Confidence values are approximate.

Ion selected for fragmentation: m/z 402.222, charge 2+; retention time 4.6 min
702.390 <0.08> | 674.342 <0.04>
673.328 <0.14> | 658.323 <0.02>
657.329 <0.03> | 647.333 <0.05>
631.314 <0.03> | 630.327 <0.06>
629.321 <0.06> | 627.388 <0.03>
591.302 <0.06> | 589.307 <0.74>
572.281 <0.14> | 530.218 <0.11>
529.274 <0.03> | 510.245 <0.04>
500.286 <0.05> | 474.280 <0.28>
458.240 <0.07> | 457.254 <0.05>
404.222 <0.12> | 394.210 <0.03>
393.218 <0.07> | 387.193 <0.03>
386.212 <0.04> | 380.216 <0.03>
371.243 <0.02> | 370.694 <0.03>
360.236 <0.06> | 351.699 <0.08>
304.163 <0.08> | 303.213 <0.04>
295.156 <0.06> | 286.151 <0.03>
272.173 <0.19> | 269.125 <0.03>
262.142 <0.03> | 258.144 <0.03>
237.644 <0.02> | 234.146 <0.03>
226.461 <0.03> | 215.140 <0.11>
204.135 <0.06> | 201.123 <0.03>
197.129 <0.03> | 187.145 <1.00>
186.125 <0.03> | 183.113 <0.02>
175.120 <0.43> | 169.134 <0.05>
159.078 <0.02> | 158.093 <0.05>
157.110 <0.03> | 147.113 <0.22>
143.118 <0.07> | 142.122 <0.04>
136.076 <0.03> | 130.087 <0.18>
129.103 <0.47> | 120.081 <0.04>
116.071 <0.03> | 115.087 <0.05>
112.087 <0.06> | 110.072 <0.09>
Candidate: TLDNGKR
Confidence: secure
Chemical formula: C32H58N12O12
Calculated monoisotopic mass: 802.4297 Da
Backbone bonds with an ion: 6 of 6
Peak identities:
  175.120 y1
  303.213 y2
  360.236 y3
  474.280 y4
  237.644 y4++
  589.307 y5
  295.156 y5++
  702.390 y6
  351.699 y6++
  215.140 b2
  629.321 b6
  157.110 y1-H2O
  158.093 y1-NH3
  457.254 y4-NH3
  572.281 y5-NH3
  286.151 y5-H2O++
  197.129 b2-H2O
  187.145 a2
  393.218 p-H2O++
  186.125 internal GK
  112.087 immonium R-NH3

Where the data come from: Protease: trypsin. MS/MS fragmentation: HCD.